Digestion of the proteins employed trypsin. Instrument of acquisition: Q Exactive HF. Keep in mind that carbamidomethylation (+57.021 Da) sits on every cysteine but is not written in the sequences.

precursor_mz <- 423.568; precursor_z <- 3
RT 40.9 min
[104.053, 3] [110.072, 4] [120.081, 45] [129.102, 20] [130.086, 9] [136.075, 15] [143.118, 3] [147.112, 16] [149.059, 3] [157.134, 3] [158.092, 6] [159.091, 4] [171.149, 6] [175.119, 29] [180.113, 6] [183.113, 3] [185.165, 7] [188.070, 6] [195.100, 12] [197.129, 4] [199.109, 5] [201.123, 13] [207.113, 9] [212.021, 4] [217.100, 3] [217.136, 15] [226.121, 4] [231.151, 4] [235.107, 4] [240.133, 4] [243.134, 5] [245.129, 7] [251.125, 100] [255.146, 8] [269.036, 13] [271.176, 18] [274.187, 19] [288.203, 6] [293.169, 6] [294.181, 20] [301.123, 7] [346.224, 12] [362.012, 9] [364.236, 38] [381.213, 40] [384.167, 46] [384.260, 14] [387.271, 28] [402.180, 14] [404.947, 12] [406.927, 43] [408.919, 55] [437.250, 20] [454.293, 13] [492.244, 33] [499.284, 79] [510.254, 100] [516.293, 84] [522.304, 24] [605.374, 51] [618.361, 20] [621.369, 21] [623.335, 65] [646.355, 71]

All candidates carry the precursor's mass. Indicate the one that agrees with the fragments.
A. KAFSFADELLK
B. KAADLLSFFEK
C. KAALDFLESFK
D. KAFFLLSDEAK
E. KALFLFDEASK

Answer: C
b and y ions matched to peaks: 1 for A, 3 for B, 9 for C, 1 for D and 1 for E.

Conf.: firm
Annotated peaks:
y1 147.112
y2 294.181
y3 381.213
y4 510.254
y5 623.335
b3 271.176
b4 384.260
b5 499.284
b6 646.355
y1-H2O 129.102
y1-NH3 130.086
y4-H2O 492.244
b2-NH3 183.113
a6 618.361
immonium F 120.081